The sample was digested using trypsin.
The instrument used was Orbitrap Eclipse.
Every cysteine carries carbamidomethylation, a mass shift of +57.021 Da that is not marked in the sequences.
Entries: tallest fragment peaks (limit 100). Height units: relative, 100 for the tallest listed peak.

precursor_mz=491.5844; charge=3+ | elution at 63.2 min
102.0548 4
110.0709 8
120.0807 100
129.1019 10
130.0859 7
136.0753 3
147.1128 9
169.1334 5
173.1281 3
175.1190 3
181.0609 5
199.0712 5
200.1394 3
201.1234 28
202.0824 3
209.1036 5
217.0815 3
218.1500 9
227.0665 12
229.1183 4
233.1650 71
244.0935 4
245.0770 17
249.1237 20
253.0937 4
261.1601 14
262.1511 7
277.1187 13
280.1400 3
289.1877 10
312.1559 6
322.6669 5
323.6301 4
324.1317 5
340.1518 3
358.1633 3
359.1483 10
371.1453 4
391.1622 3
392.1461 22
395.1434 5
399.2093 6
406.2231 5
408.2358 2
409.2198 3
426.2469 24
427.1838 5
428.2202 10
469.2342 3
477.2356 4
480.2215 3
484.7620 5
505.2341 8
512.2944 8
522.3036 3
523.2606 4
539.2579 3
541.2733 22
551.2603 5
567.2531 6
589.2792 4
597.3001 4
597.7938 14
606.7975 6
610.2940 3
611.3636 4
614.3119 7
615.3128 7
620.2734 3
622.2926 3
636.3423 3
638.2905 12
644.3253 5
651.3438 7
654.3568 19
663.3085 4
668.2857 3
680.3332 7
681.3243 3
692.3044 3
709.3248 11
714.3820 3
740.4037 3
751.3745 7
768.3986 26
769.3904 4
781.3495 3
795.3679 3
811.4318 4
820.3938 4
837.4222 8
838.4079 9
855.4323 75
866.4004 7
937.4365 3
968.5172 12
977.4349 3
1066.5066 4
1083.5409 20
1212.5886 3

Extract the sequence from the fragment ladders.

The precursor's neutral mass is 1471.731 Da, given m/z 491.5844 and charge 3+.

y series from the C-terminal end, starting value H2O + H+ (19.018):
y1 147.1128: +128.0950 = K
y2 218.1500: +71.0372 = A
y3 289.1877: +71.0377 = A
y4 426.2469: +137.0592 = H
y5 541.2733: +115.0264 = D
y6 654.3568: +113.0835 = L/I
y7 768.3986: +114.0418 = N
y8 855.4323: +87.0337 = S
y9 968.5172: +113.0849 = L/I
y10 1083.5409: +115.0237 = D
y11 1212.5886: +129.0477 = a mass that would fit E
What remains between the final y ion and the whole peptide (MH+)? 260.15 = possibly F + L/I (order not shown)

Stepping through the b ions from the N-terminus, beginning from a proton (1.007):
b2 261.1601: +260.1528 = possibly F + L/I (order not shown)
b4 505.2341: +244.0740 = possibly D + E, or M(+15.99) + P (order not shown)

These steps get as far as [260.1528][129.0477]DLSNLDHAAK, leaving the gaps open. L = Leu or Ile.

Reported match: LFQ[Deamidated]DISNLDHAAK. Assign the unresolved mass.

260.1528 = LF (calculated 260.152)
129.0477 = Q[Deamidated] (calculated 129.043)
Its calculated mass is 1471.731 Da, and the precursor gives 1471.731.

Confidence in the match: firm, 99%
Annotation: y1 147.1128 | y2 218.1500 | y3 289.1877 | y4 426.2469 | y5 541.2733 | y6 654.3568 | y7 768.3986 | y8 855.4323 | y8^2+ 428.2202 | y9 968.5172 | y9^2+ 484.7620 | y10 1083.5409 | y11 1212.5886 | y11^2+ 606.7975 | y12^2+ 680.3332 | b2 261.1601 | b4 505.2341 | y1-18 129.1019 | y1-17 130.0859 | y2-18 200.1394 | y2-17 201.1234 | y4-18 408.2358 | y4-17 409.2198 | y5-18 523.2606 | y6-18 636.3423 | y7-17 751.3745 | y8-18 837.4222 | y8-17 838.4079 | y11-18^2+ 597.7938 | a2 233.1650 | a4 477.2356 | int. SN 202.0824 | int. HA 209.1036 | int. Q[Deamidated]D-28 217.0815 | int. DI 229.1183 | int. Q[Deamidated]D 245.0770 | int. FQ[Deamidated]-28 249.1237 | int. DH 253.0937 | int. FQ[Deamidated] 277.1187 | int. HAA 280.1400 | int. DHA 324.1317 | int. Q[Deamidated]DI 358.1633 | int. FQ[Deamidated]D 392.1461 | int. NLDH 480.2215 | immonium H 110.0709 | immonium F 120.0807